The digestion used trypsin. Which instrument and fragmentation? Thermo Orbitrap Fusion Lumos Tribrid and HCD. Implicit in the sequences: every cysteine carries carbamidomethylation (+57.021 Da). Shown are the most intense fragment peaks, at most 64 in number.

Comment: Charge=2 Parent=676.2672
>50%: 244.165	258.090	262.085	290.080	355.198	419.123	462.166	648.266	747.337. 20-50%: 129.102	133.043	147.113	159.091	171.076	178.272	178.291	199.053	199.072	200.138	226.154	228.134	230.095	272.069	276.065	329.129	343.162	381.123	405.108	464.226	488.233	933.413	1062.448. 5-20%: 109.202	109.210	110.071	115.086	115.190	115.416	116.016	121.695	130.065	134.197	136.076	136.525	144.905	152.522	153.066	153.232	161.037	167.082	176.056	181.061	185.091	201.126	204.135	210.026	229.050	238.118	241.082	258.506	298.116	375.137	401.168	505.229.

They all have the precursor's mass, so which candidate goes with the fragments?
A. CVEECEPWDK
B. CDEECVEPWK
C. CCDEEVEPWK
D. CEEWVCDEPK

Option D, CEEWVCDEPK.

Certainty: 99%
Assignments: 129.102 is y1-H2O | 133.043 is a1 | 147.113 is y1 | 159.091 is immonium W | 226.154 is y2-H2O | 244.165 is y2 | 262.085 is a2 | 272.069 is b2-H2O | 276.065 is internal CD | 290.080 is b2 | 355.198 is y3-H2O | 405.108 is internal CDE | 419.123 is b3 | 488.233 is y4 | 648.266 is y5 | 747.337 is y6 | 933.413 is y7 | 1062.448 is y8